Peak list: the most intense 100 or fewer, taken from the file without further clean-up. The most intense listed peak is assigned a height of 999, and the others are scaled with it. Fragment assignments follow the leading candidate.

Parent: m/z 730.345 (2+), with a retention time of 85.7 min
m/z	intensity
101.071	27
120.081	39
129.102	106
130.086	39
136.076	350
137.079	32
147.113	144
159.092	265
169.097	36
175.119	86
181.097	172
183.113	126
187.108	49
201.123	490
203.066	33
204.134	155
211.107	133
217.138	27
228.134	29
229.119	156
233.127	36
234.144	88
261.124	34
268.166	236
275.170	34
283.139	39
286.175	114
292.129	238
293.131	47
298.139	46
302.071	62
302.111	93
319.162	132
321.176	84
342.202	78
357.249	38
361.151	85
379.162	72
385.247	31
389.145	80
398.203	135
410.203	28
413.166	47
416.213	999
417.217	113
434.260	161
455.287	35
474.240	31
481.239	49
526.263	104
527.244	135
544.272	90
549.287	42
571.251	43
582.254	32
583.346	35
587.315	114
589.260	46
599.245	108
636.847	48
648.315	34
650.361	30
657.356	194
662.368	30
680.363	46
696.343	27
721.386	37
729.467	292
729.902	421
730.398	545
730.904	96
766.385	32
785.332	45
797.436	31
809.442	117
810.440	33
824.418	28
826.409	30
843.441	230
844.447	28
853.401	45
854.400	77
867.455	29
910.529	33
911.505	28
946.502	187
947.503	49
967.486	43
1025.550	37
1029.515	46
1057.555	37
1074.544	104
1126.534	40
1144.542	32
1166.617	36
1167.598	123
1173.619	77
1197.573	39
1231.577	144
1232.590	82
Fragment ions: y(1) +K 147.113; y(2) +G 204.134; y(3) +N(+0.98) 319.162; y(4) +P 416.213; y(5) +Q 544.272; y(6) +L 657.356; y(7) +W 843.441; y(8) +W 1029.515; y(9) +D 1144.542; y(10) +S 1231.577; b(2) +EV 229.119; y(1)-H2O 129.102; y(1)-NH3 130.086; y(2)-NH3 187.108; y(4)-H2O 398.203; y(5)-NH3 527.244; y(7)-NH3 826.409; y(9)-H2O 1126.534; b(2)-H2O 211.107; b(3)-H2O 298.139; b(4)-H2O 413.166; b(5)-H2O 599.245; b(6)-H2O 785.332; a(2) 201.123; int. SD 203.066; int. DW 302.111; int. SDW 389.145; Imm-Q 101.071; Imm-W 159.092; y(4) iso1 417.217; y(7) iso1 844.447; y(10) iso1 1232.590
Best match: EVSDWWLQPN(+0.98)GK
Reliability: 99%
Modified residues: deamidation on N10; Matched intensity: 44%; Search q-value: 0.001; Observed mass: 1458.675 Da; Stretches of unproven order: E1-V2

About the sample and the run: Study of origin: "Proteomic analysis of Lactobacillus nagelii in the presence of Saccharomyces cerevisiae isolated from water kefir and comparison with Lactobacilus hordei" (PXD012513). Cultures TCA-precipitated, acetone washed, urea lysis with glass-bead disruption, DTT reduction, chloroacetamide alkylation, trypsin digestion, C18 desalting; nanoLC C18 120 min gradient on Q Exactive HF, data-dependent HCD, label-free. Recorded for this sample: organism: Liquorilactobacillus hordei; strain: TMW 1.1822; material: whole culture cells; treatment: none (single culture); time: 10 hour; medium: water kefir medium. Cleaved with trypsin. Data were collected with HCD fragmentation on Q Exactive HF.